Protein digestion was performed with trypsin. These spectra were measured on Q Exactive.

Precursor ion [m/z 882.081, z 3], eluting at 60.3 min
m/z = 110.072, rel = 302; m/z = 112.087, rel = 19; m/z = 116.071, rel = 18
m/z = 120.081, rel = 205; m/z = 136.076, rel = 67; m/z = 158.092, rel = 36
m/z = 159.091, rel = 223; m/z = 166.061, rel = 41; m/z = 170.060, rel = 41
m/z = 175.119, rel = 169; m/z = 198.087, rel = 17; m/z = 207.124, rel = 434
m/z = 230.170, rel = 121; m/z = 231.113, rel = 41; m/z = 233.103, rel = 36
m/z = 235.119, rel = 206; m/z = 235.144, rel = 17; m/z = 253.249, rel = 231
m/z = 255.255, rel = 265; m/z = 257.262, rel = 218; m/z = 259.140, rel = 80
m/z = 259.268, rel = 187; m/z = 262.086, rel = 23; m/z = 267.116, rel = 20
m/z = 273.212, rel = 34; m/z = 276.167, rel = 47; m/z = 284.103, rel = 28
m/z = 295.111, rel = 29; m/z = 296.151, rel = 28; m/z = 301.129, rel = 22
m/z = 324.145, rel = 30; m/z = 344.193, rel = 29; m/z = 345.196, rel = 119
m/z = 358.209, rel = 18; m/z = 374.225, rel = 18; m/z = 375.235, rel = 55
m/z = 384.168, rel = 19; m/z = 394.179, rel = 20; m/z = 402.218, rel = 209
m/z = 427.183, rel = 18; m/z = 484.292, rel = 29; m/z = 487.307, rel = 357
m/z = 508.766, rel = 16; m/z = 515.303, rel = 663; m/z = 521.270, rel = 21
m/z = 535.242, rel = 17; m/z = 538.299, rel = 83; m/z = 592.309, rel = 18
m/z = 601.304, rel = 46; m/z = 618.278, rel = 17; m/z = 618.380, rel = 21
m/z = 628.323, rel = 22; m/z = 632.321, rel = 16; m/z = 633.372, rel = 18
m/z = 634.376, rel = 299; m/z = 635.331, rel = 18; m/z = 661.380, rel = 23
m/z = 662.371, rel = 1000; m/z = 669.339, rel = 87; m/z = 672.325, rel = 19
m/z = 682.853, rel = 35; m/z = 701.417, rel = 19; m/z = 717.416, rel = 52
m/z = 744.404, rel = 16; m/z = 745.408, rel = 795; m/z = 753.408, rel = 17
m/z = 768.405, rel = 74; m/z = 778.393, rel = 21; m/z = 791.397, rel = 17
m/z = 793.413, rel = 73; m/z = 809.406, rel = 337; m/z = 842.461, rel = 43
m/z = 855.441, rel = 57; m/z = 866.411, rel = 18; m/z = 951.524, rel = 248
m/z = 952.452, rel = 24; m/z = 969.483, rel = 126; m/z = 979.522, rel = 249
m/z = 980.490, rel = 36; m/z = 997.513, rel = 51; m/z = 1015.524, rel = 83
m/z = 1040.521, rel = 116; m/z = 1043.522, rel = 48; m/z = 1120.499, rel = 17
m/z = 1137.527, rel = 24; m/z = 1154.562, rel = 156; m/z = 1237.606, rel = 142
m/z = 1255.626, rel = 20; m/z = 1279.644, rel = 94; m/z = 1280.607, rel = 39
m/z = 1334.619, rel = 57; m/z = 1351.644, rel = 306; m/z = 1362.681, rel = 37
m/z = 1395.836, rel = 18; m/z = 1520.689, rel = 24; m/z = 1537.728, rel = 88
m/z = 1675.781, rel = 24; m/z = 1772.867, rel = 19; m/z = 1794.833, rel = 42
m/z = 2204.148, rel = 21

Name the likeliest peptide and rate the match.
(+229.16)-DGIFM(+15.99)PHWNM(+15.99)NANSVMYVTR
How sure: almost certain

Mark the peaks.
y1	175.12
y2	276.17
y3	375.24
y4	538.30
y5	669.34
y6	768.41
y7	855.44
y8	969.48
y9	1040.52
y10	1154.56
b1	345.20
b2	402.22
b3	515.30
b4	662.37
b5	809.41
b7	1043.52
b9²⁺	672.33
y1-NH3	158.09
y2-NH3	259.14
y3-NH3	358.21
y4-NH3	521.27
y8-NH3	952.45
y10-NH3	1137.53
y11-CH4SO	1237.61
y12-CH4SO	1351.64
y13-CH4SO	1537.73
b5-CH4SO	745.41
b5-H2O	791.40
b6-CH4SO	842.46
b7-CH4SO	979.52
b9-CH4SO	1279.64
a2	374.23
a3	487.31
a4	634.38
a7	1015.52
int. PH-CO	207.12
int. PH	235.12
int. NM(+15.99)	262.09
int. FM(+15.99)-CO	267.12
int. FM(+15.99)	295.11
int. HW-CO	296.15
int. WN	301.13
int. HW	324.15
int. VMY	394.18
int. PHWN	535.24
H immonium	110.07
R-NH3 immonium	112.09
F immonium	120.08
Y immonium	136.08
W immonium	159.09
tag ion	230.17

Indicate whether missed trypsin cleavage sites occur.
Zero.

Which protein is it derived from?
Cupin type-1 domain-containing protein (KIW84_032049, A0A9D4XTC5, Pisum sativum), residues 435 to 454.